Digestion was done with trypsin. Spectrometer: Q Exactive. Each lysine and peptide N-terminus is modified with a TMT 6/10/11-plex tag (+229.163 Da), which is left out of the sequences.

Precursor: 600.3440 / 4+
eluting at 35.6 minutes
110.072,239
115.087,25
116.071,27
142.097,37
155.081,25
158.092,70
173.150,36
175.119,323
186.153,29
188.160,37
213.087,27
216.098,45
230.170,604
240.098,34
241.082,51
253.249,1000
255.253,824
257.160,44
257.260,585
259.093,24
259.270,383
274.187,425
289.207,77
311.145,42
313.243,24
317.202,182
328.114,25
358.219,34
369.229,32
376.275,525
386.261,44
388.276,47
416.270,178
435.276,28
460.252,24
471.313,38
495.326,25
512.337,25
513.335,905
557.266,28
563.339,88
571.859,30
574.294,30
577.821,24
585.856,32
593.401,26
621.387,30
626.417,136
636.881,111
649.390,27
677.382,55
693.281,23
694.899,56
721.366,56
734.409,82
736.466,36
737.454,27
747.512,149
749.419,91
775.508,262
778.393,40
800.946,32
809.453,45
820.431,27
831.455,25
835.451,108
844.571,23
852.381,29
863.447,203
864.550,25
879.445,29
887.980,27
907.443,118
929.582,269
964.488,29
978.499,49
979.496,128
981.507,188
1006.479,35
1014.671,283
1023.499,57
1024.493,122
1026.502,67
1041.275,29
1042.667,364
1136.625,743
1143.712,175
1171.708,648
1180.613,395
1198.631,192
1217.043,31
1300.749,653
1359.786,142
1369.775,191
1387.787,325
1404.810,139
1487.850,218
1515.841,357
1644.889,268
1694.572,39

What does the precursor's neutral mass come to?
It is 2397.347 Da, since (m/z − 1.00728) × 4 gives that value.

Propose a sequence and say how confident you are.
STKPGLEESQEQIHK
Certainty: 99%

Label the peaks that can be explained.
y1 +K 376.275
y2 +H 513.335
y3 +I 626.417
b1 +S 317.202
b3 +TK 775.508
b5 +PG 929.582
b6 +L 1042.667
b7 +E 1171.708
b8 +E 1300.749
b9 +S 1387.787
b10 +Q 1515.841
b11 +E 1644.889
y2-H2O 495.326
y4-H2O 736.466
y4-NH3 737.454
y4-NH3^2+ 369.229
b9-H2O 1369.775
b10-H2O^2+ 749.419
a1 289.207
a3 747.512
a6 1014.671
a7 1143.712
a9 1359.786
a10 1487.850
internal KPG 512.337
H immonium 110.072
intact tag 230.170

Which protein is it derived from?
40S ribosomal protein S20-2 (KIW84_074759, A0A9D5A0Y9, Pisum sativum), residues 8 to 22.

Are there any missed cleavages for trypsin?
No missed cleavages.

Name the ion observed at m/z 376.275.
m/z: 376.275 | Ion: y1 | Description: the last residue (K), charge 1+

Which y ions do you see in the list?
y1, y2 and y3.